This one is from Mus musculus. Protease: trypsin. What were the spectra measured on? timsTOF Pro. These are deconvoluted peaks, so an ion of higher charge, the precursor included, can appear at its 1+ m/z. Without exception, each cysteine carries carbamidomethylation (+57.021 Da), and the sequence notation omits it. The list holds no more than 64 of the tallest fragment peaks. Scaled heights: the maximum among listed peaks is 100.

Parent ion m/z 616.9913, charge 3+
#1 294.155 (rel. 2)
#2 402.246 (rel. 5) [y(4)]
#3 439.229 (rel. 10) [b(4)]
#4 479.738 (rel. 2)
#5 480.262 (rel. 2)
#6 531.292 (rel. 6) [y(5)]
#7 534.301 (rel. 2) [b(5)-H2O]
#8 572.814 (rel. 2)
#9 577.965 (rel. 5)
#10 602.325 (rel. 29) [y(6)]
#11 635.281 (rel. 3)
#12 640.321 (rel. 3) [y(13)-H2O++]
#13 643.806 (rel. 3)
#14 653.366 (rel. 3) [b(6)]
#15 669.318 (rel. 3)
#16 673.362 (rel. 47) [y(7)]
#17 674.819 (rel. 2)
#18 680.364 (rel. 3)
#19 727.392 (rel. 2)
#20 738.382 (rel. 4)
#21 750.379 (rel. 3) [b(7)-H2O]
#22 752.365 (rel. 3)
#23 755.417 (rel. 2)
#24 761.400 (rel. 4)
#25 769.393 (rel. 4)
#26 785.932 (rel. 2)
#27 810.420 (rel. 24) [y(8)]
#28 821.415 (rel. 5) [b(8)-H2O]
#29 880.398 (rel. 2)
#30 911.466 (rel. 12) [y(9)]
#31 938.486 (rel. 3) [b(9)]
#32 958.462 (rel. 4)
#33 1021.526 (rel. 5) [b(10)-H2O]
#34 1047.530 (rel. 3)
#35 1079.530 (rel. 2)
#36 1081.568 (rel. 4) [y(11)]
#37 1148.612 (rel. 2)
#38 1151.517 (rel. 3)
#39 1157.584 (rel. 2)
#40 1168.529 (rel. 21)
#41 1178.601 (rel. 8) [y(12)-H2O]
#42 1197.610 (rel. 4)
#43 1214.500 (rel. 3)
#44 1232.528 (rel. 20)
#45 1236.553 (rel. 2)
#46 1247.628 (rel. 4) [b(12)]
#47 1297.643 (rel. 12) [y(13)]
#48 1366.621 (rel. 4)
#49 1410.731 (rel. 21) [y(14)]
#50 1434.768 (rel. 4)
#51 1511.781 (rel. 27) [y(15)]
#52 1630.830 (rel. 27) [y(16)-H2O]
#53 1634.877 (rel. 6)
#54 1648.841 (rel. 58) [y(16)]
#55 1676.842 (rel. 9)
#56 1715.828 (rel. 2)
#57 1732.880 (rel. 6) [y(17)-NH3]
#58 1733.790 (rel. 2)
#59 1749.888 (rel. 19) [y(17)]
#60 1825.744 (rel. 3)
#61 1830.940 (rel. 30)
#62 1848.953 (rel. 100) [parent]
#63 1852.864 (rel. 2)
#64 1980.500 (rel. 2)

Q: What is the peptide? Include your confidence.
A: VTHTITDAVTHAAEGLGR (99%)

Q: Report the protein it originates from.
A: Protein FAM25A (Fam25a, Q8CF02), residues 69 to 86.

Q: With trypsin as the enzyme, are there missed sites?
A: Zero missed sites.